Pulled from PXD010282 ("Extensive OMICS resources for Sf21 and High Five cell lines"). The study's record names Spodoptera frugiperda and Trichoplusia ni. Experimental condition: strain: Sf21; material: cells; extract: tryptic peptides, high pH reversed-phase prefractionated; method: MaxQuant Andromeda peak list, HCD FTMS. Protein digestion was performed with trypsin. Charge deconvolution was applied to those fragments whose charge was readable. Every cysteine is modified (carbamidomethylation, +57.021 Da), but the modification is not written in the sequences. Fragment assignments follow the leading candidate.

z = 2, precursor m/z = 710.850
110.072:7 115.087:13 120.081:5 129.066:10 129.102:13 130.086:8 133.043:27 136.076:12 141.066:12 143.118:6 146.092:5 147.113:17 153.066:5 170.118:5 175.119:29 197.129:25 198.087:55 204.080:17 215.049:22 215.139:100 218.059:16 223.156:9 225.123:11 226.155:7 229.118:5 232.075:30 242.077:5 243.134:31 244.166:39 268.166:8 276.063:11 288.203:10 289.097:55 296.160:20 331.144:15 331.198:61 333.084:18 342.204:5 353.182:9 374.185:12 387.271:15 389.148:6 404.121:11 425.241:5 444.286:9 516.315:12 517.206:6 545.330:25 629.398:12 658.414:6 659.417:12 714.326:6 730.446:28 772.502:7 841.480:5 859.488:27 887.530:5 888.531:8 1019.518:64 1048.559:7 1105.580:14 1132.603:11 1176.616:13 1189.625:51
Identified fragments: 175.119 is y1 +R; 288.203 is y2 +L; 387.271 is y3 +V; 516.315 is y4 +E; 629.398 is y5 +L; 730.446 is y6 +T; 859.488 is y7 +E; 1019.518 is y8 +C; 1132.603 is y9 +L; 1189.625 is y10 +G; 232.075 is b2 +AC; 289.097 is b3 +G; 841.480 is y7-H2O; 204.080 is a2; 331.144 is CGL internal; 342.204 is LEV internal; 133.043 is immonium C(cam)
Candidate peptides:
1. ACGLCETLEVLR	very high
Modified residues: only the fixed ones
Calculated monoisotopic mass: 1419.6850 Da
Explained intensity: 36%
Cleavages seen: 10 of 11
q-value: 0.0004